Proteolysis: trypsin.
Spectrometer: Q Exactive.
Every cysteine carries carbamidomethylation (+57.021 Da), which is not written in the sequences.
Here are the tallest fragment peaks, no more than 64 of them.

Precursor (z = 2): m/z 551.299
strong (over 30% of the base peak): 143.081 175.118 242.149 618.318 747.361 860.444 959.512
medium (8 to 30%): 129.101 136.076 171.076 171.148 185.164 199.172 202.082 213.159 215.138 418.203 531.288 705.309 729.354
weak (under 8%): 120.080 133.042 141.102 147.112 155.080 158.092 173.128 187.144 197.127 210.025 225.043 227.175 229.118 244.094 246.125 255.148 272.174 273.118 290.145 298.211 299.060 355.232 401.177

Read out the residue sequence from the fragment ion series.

Precursor m/z 551.299 at 2+ works out to 1100.583 Da neutral mass.

Stepping through the y ions from the C-terminus, beginning from water plus a proton (19.018):
y1 175.118: +156.100 = R
y2 290.145: +115.027 = D
y3 418.203: +128.058 = Q
y4 531.288: +113.085 = L/I
y5 618.318: +87.030 = S
y6 747.361: +129.043 = E
y7 860.444: +113.083 = L/I
y8 959.512: +99.068 = V
From the last y ion to the whole peptide (MH+): 142.08 = maybe A + A

From the N-terminus, the b series, with one proton (1.007) as its origin:
b(n) 143.081: +142.074 = maybe A + A
b(n) 242.149: +99.068 = V
b(n) 355.232: +113.083 = L/I

Combined: <142.074>VLESLQDR. These steps give only the mass of each gap. Mass does not tell L from I, so L stands for either.

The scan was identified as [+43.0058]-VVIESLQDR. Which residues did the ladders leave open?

- [+43.0058]-V: calculated 142.074, observed 142.074
Whole peptide: calculated 1100.583 Da, measured 1100.583.

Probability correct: 90%
Peak identities: b1 at 143.081, y1-NH3 at 158.092, y1 at 175.118, VI-CO internal at 185.164, VI internal at 213.159, b2 at 242.149, QD internal at 244.094, y2-NH3 at 273.118, y2 at 290.145, b3 at 355.232, y3-NH3 at 401.177, y3 at 418.203, y4 at 531.288, y5 at 618.318, y6-H2O at 729.354, y6 at 747.361, y7 at 860.444, y8 at 959.512